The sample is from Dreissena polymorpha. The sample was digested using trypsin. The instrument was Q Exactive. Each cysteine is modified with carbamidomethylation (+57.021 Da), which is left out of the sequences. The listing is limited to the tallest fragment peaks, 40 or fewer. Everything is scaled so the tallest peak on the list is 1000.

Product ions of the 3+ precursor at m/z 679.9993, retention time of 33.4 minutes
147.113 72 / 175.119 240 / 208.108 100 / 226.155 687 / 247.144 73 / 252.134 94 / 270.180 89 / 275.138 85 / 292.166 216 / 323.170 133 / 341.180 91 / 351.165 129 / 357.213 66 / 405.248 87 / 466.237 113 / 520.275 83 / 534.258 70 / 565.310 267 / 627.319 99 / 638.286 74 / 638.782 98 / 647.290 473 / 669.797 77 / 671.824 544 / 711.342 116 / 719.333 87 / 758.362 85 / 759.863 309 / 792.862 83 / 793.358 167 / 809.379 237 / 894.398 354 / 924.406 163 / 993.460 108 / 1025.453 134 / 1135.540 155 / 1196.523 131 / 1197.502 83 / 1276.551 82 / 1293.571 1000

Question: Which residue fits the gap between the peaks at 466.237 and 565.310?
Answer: The peaks are 99.073 apart, matching valine (V) with residue mass 99.068.

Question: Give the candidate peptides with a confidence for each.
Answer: YKLDPKPGNTDEDVQYR
Certainty: 99%

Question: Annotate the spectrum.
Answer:
175.12  y1
226.16  internal PK
275.14  b2-NH3
292.17  b2
341.18  internal DPK
357.21  internal KLD
405.25  b3
466.24  y3
520.28  b4
565.31  y4
638.29  y11-H2O++
638.78  y11-H2O++ isotope
647.29  y11++
711.34  y12++
759.86  y13++
809.38  y6
924.41  y7
1025.45  y8
1196.52  y10
1276.55  y11-NH3
1293.57  y11